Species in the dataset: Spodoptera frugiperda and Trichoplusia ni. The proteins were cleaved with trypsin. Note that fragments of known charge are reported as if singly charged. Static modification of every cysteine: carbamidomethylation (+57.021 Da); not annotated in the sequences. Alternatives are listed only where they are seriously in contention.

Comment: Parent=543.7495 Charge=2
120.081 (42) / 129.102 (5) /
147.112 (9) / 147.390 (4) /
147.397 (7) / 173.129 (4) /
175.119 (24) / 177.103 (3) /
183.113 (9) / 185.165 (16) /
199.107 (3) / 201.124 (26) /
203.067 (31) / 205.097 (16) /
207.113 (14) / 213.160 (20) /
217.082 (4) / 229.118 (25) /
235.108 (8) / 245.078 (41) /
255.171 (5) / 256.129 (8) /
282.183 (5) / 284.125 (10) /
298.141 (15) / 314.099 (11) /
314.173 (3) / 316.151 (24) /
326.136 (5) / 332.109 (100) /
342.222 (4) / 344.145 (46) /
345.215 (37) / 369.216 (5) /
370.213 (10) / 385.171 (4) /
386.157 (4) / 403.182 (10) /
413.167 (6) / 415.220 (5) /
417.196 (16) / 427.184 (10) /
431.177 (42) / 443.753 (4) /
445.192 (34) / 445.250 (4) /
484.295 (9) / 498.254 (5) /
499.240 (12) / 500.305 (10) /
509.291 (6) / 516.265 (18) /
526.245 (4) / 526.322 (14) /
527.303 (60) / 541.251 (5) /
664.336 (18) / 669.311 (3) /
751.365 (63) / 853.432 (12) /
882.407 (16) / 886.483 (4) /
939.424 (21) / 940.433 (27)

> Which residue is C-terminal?
Lysine, i.e. K.

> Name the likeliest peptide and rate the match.
FGMSGFDPTK
ID confidence: high

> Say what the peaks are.
120.081 → imm. F
129.102 → y(1)-H2O
147.112 → y(1)
177.103 → a(2)
205.097 → b(2)
345.215 → y(3)
664.336 → y(6)
751.365 → y(7)
882.407 → y(8)
939.424 → y(9)

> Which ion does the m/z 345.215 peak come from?
The peak at m/z 345.215 is assigned to y(3), which represents the last 3 residues (PTK), charge 1+.